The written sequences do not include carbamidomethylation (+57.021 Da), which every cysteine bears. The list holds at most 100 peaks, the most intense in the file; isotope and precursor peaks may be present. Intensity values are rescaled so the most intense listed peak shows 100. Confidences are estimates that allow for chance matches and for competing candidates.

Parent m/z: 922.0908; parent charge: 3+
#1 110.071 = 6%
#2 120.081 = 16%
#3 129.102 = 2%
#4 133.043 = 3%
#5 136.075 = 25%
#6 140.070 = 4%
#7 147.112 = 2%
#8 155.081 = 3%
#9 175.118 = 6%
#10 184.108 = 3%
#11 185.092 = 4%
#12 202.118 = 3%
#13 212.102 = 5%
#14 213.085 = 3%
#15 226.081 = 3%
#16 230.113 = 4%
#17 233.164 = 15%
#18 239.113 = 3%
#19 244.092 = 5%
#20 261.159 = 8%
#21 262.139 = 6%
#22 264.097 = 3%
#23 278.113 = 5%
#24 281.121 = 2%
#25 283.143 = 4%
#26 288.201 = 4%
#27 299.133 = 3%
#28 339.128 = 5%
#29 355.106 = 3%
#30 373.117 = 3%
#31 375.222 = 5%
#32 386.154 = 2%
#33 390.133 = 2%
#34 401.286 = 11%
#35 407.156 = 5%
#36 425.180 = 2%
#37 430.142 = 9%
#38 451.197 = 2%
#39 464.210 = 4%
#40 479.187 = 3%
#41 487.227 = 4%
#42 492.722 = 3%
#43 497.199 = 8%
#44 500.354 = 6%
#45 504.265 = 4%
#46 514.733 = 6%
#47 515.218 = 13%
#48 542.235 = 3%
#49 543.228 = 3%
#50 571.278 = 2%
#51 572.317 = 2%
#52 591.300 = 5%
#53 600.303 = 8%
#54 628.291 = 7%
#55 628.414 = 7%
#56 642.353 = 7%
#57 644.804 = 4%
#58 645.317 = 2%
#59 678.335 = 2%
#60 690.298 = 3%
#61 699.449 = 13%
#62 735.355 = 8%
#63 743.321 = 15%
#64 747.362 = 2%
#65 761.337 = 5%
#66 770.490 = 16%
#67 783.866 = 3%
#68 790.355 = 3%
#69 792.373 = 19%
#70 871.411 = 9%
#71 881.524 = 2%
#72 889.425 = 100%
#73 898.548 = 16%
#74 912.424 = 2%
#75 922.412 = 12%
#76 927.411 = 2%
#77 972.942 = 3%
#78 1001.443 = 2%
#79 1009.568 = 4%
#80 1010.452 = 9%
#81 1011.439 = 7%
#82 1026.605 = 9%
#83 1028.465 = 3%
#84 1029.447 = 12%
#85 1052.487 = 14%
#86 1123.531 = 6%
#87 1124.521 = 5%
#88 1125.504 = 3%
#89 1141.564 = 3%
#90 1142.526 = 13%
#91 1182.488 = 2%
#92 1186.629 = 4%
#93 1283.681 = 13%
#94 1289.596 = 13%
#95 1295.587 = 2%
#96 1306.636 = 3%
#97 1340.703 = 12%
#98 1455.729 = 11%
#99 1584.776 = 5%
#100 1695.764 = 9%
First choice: QTCGLFTHTIFYNEYPGGSSELDK
Conf.: 99%
Modifications: only the fixed ones
Elemental formula: C123H178N30O41S
Calculated mass: 2763.2486 Da
Precursor error: +0.7 ppm
Matched intensity: 58%
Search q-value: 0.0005
Observed mass: 2763.251 Da
Order not shown by the fragments: Q1-T2, C3-F11, N13-E14
Peak assignments: 147.112: y1 | 262.139: y2 | 375.222: y3 | 504.265: y4 | 591.300: y5 | 678.335: y6 | 735.355: y7 | 792.373: y8 | 889.425: y9 | 1052.487: y10 | 1295.587: y12 | 230.113: b2 | 1306.636: b11 | 129.102: y1-H2O | 871.411: y9-H2O | 212.102: b2-H2O | 213.085: b2-NH3 | 373.117: b3-NH3 | 430.142: b4-NH3 | 542.235: b5-H2O | 543.228: b5-NH3 | 690.298: b6-NH3 | 790.355: b7-H2O | 927.411: b8-H2O | 464.210: b8-H2O++ | 1028.465: b9-H2O | 1029.447: b9-NH3 | 514.733: b9-H2O++ | 515.218: b9-NH3++ | 1142.526: b10-NH3 | 571.278: b10-H2O++ | 1289.596: b11-NH3 | 644.804: b11-H2O++ | 783.866: b13-NH3++ | 1695.764: b14-NH3 | 202.118: a2 | 155.081: internal-PG | 226.081: internal-NE-H2O | 233.164: internal-LF-CO | 239.113: internal-TH | 244.092: internal-NE | 261.159: internal-LF | 278.113: internal-YN | 299.133: internal-PGGS | 407.156: internal-YNE | 425.180: internal-FYN | 487.227: internal-FTHT | 110.071: imm. H | 120.081: imm. F | 133.043: imm. C(cam) | 136.075: imm. Y

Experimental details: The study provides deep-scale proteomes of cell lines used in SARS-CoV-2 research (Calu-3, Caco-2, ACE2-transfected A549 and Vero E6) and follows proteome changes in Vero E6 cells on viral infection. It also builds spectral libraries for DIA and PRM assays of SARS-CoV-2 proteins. The protein sample was treated with trypsin for digestion. Mass spectrometer: Orbitrap Fusion Lumos.